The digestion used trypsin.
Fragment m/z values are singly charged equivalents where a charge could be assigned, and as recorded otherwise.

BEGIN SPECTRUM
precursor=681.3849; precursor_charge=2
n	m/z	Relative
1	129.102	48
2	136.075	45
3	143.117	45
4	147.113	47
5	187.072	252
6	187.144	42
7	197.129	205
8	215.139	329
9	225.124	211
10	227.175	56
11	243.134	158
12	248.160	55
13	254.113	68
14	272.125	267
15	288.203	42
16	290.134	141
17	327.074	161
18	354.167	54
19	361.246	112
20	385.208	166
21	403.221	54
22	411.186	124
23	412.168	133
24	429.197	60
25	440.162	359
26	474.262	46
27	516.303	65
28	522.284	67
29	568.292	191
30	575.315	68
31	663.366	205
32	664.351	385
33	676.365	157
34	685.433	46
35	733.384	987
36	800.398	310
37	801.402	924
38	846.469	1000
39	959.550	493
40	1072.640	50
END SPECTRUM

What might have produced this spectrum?
STTLLLGTTGELR, near certain, 99%

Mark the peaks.
846.469 (y(8)) | 733.384 (y(7)) | 959.550 (y(9)) | 215.139 (int TL) | 272.125 (b(3)-18) | 187.072 (int GE) | 225.124 (int EL-18) | 197.129 (int TL-18) | 385.208 (b(4)-18) | 243.134 (int EL) | 676.365 (y(6)) | 290.134 (b(3)) | 575.315 (y(5)) | 516.303 (b(5)) | 227.175 (int LL) | 403.221 (b(4)) | 1072.640 (y(10)) | 474.262 (y(4)) | 288.203 (y(2)) | 187.144 (int TL-28)

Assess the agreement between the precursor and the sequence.
That is an error of -0.7 ppm, since the calculated m/z is 681.3854.